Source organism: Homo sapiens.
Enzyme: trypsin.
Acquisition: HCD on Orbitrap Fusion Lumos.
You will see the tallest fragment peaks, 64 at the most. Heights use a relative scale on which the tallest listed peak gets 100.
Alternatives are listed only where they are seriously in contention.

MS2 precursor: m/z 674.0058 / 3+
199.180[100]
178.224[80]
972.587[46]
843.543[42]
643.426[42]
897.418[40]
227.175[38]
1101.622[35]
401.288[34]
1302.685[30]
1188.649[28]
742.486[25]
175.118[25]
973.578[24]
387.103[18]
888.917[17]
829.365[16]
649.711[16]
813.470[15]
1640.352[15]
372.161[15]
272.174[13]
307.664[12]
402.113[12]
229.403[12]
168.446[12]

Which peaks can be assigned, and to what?
y1 (175.118) | y3 (401.288) | y4 (643.426) | y5 (742.486) | y6 (843.543) | y7 (972.587) | y8 (1101.622) | y9 (1188.649) | y10 (1302.685) | y14++ (897.418) | b2 (227.175) | y14-NH3++ (888.917) | a2 (199.180)

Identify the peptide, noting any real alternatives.
IIEDC[Carbamidomethyl]SNSEETVK[GG]LLR, 99%

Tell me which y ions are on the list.
y1, y3, y4, y5, y6, y7, y8, y9, y10 and y14.

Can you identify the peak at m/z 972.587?
The signal at m/z 972.587 corresponds to y7, namely the last 7 residues (ETVKLLR), charge 1+.

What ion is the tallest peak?
Identity of m/z 199.180: a2 - the first 2 residues (II), charge 1+, minus CO.